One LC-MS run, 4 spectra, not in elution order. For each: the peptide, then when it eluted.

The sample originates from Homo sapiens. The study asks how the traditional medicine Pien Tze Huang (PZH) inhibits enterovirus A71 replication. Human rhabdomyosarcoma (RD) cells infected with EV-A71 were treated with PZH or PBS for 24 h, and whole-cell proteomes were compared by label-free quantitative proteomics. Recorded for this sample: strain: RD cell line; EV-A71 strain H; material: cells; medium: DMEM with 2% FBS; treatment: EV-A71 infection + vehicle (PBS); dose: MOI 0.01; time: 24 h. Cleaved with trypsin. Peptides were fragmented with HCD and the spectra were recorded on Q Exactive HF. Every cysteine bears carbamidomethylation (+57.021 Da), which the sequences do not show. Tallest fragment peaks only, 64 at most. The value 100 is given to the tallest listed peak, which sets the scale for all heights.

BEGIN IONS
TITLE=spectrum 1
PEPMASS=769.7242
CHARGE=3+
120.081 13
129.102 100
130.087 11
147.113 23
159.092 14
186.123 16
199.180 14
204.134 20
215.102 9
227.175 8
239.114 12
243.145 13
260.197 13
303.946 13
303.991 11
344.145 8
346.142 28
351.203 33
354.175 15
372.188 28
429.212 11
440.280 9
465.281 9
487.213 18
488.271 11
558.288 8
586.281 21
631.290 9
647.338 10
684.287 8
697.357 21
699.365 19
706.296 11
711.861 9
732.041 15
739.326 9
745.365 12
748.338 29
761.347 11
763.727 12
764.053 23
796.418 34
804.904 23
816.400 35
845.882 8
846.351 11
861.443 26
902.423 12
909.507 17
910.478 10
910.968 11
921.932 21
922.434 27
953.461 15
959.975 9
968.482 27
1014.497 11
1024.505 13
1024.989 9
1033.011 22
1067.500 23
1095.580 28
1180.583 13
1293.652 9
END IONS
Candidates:
1) GGKEDVIWELLNHAQEHFGK - 0.99
Marked peaks:
m/z 129.102: y1-H2O
m/z 816.400: y7
m/z 351.203: y3
m/z 372.188: b4
m/z 968.482: y16(2+)
m/z 861.443: y14(2+)
m/z 764.053: precursor-NH3(3+)
m/z 147.113: y1
m/z 1067.500: y9
m/z 804.904: y13(2+)
m/z 1033.011: y17(2+)
m/z 586.281: b6
m/z 204.134: y2
m/z 699.365: b7
m/z 487.213: b5
m/z 186.123: y2-H2O
m/z 354.175: b4-H2O
m/z 953.461: y8
m/z 159.092: Imm-W
m/z 199.180: int(LL-CO)
m/z 120.081: Imm-F
m/z 1180.583: y10
m/z 243.145: b3
m/z 1024.505: y17-NH3(2+)
m/z 763.727: precursor-H2O(3+)
m/z 745.365: y6
m/z 1014.497: b9
m/z 910.968: y15(2+)
m/z 130.087: y1-NH3
m/z 429.212: int(IWE)
m/z 647.338: y11(2+)
m/z 711.861: y12(2+)
m/z 1293.652: y11
m/z 959.975: y16-NH3(2+)
m/z 215.102: int(DV)
m/z 558.288: a6
m/z 344.145: int(EDV)
m/z 227.175: int(LL)
Elution time: 64.0 minutes

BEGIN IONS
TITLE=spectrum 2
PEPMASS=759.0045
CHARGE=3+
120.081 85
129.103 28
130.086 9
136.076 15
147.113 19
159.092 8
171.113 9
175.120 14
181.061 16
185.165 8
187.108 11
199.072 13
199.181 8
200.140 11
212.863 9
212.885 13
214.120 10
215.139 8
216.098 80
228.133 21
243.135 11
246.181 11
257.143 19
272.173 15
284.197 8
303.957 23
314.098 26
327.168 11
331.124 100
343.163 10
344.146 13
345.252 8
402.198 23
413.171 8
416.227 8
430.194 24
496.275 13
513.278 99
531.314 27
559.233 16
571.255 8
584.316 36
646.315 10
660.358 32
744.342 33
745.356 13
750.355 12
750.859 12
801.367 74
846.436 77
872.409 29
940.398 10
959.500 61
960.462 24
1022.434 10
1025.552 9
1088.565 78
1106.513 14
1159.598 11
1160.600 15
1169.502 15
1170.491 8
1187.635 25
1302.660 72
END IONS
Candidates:
1) INN[Deamidated]CKFDEFFSAGCAPGSPR - 0.85
2) IN[Deamidated]NCKFDEFFSAGCAPGSPR - 0.10
The doubt is over which residue is modified.
Marked peaks (best match):
m/z 513.278: y5
m/z 120.081: Imm-F
m/z 216.098: int(SAG)
m/z 801.367: y8
m/z 584.316: y6
m/z 744.342: y7
m/z 872.409: y9
m/z 228.133: b2
m/z 257.143: y5(2+)
m/z 1169.502: b9
m/z 272.173: y2
m/z 1106.513: y11
m/z 175.120: y1
m/z 200.140: a2
m/z 343.163: b3
m/z 1022.434: b8
m/z 416.227: y4
Elution time: 49.1 minutes

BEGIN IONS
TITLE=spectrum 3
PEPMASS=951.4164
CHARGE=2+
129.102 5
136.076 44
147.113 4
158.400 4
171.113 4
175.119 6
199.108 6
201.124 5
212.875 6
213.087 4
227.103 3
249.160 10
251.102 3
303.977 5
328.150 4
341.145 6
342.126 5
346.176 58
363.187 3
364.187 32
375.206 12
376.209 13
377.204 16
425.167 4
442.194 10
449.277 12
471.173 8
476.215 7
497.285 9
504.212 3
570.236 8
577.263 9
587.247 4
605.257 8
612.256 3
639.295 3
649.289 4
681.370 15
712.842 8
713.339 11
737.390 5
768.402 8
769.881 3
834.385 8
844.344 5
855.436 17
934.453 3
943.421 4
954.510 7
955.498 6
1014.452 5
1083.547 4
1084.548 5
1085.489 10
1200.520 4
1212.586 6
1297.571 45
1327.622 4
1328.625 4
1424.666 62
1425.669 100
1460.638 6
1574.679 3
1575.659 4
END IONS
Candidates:
1) TPENYPN[Deamidated]AGLTMNYCR - 0.99
Marked peaks:
m/z 1297.571: y11
m/z 136.076: Imm-Y
m/z 1085.489: y9
m/z 442.194: b4
m/z 577.263: a5
m/z 605.257: b5
m/z 341.145: int(PEN)
m/z 1460.638: y12
m/z 175.119: y1
m/z 199.108: b2
m/z 844.344: y6
m/z 1014.452: y8
m/z 587.247: b5-H2O
m/z 649.289: y11(2+)
m/z 171.113: a2
m/z 328.150: b3
m/z 425.167: b4-NH3
m/z 1200.520: y10
m/z 612.256: y4
m/z 1574.679: y13
m/z 504.212: int(PENY)
Elution time: 40.7 minutes

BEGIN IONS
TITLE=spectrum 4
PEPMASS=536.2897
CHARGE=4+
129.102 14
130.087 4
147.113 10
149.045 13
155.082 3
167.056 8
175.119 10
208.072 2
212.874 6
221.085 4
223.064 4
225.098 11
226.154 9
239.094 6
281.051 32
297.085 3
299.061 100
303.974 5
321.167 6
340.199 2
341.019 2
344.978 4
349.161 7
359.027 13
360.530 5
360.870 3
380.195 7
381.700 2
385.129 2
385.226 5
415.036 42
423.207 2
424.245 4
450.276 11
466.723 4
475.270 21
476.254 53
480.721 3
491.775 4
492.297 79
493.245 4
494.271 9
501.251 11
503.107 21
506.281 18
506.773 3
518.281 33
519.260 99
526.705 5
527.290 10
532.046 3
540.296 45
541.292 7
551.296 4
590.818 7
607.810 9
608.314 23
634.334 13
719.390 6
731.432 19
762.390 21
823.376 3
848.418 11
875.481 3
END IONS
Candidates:
1) GGPKPGGGPGLSTPGGHPKPPHR - 0.99
Marked peaks:
m/z 476.254: b6-H2O
m/z 540.296: y10(2+)
m/z 608.314: b8
m/z 762.390: b10
m/z 731.432: y6
m/z 506.281: y4
m/z 634.334: y12(2+)
m/z 175.119: y1
m/z 494.271: b6
m/z 590.818: y11(2+)
m/z 349.161: int(PGGH)
m/z 719.390: y14(2+)
m/z 360.530: y10(3+)
m/z 491.775: y9(2+)
m/z 551.296: b7
m/z 875.481: b11
m/z 381.700: b10(2+)
m/z 340.199: b4
Elution time: 15.7 minutes